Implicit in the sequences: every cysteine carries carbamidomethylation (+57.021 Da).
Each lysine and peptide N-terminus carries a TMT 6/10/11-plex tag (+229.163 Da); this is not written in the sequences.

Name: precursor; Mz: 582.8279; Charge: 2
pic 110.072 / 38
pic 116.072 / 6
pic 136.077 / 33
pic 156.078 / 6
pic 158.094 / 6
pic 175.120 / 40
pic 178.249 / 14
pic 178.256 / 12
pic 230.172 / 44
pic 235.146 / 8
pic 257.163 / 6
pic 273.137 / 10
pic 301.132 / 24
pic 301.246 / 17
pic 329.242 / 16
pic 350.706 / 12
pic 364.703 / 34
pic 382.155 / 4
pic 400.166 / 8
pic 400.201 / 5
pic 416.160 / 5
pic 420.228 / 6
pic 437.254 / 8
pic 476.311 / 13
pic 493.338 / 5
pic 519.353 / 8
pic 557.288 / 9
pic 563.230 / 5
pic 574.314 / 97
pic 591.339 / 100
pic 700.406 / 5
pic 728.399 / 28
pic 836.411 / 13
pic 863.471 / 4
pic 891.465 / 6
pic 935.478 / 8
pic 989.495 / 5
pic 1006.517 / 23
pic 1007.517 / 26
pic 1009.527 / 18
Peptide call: VFDHYVR (prob. 0.98)
Precursor error: +10.5 ppm
Protein: Metal dependent phosphohydrolase (Dhaf_4085, B8FT78)
Residues: 154-160
Taxon: Desulfitobacterium hafniense
Observed mass: 1163.641 Da
Assigned peaks: 110.072 is imm(H), 136.077 is imm(Y), 158.094 is y1-17, 175.120 is y1, 230.172 is cleaved tag, 257.163 is y2-17, 273.137 is int HY-28, 301.132 is int HY, 301.246 is a1, 329.242 is b1, 364.703 is b4(2+), 400.166 is int FDH, 400.201 is int HYV, 416.160 is int DHY, 420.228 is y3-17, 437.254 is y3, 476.311 is b2, 557.288 is y4-17, 563.230 is int FDHY, 574.314 is y4, 591.339 is b3, 700.406 is a4, 728.399 is b4, 836.411 is y6, 863.471 is a5, 891.465 is b5

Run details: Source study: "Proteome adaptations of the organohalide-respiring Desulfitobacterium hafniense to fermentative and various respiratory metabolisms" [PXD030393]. Species sampled: Desulfitobacterium hafniense DCB-2. Sample conditions: strain: DCB-2; material: cells; extract: OFF-Gel peptide fraction; fraction: 10. For digestion, trypsin was used. The peptide ions were fragmented by HCD; the mass spectrometer was Orbitrap Fusion Lumos.